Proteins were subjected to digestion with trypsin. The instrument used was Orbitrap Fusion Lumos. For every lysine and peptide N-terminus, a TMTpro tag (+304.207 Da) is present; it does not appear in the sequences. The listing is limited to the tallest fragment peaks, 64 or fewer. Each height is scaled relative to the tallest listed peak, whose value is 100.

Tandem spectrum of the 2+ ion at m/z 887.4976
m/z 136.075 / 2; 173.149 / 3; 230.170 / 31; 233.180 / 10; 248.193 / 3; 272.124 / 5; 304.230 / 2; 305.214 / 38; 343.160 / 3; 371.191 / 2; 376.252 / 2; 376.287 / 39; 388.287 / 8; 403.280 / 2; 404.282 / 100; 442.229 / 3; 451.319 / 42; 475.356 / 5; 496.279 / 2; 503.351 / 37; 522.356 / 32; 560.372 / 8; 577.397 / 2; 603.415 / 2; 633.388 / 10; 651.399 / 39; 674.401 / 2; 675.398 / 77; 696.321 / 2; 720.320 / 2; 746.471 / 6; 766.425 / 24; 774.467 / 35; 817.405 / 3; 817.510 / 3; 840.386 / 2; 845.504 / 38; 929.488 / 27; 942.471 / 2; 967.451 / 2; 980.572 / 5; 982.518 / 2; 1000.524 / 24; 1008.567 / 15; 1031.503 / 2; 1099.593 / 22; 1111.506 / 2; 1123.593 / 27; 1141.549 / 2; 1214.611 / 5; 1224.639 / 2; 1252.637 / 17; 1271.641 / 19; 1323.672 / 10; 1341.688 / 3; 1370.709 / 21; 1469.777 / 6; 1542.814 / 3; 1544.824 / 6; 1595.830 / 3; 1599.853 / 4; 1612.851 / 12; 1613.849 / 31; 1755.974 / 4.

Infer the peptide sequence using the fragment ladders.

With a charge of 2+, the precursor at m/z 887.4976 amounts to 1772.981 Da as a neutral molecule.

y series, read from the C-terminus, beginning at water plus a proton (19.018):
y1 451.319: +432.301 = K(+304.21)
y2 522.356: +71.037 = A
y3 651.399: +129.043 = E
y4 766.425: +115.026 = D
y5 929.488: +163.063 = Y
y6 1000.524: +71.036 = A
y7 1099.593: +99.069 = V
y8 1214.611: +115.018 = D
y9 1271.641: +57.030 = G
y10 1370.709: +99.068 = V
Last y -> MH+ (whole peptide): 403.28 = V with the terminal +304.21

Start at 1.007 (a proton) and follow the b series from the N-terminus:
b1 404.282: +403.275 = V with the terminal +304.21
b2 503.351: +99.069 = V
b3 560.372: +57.021 = G
b4 675.398: +115.026 = D
b5 774.467: +99.069 = V
b6 845.504: +71.037 = A
b7 1008.567: +163.063 = Y
b8 1123.593: +115.026 = D
b9 1252.637: +129.044 = E
b10 1323.672: +71.035 = A
Whole peptide (MH+, less water) minus the last b ion: 432.31 = K(+304.21)

The peptide that matches is VVGDVAYDEAK, with a calculated mass of 1772.981 Da.

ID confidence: 0.99
Annotated peaks: {"imm(Y)": 136.075, "int. VGD": 272.124, "intact tag": 305.214, "int. GDVA": 343.160, "int. VGDV": 371.191, "a1": 376.287, "b1": 404.282, "y1": 451.319, "a2": 475.356, "b2": 503.351, "y2": 522.356, "b3": 560.372, "y3-H2O": 633.388, "y3": 651.399, "b4": 675.398, "a5": 746.471, "y4": 766.425, "b5": 774.467, "a6": 817.510, "b6": 845.504, "y5": 929.488, "a7": 980.572, "y6-H2O": 982.518, "y6": 1000.524, "b7": 1008.567, "y7": 1099.593, "b8": 1123.593, "y8": 1214.611, "a9": 1224.639, "b9": 1252.637, "y9": 1271.641, "b10": 1323.672, "y10": 1370.709}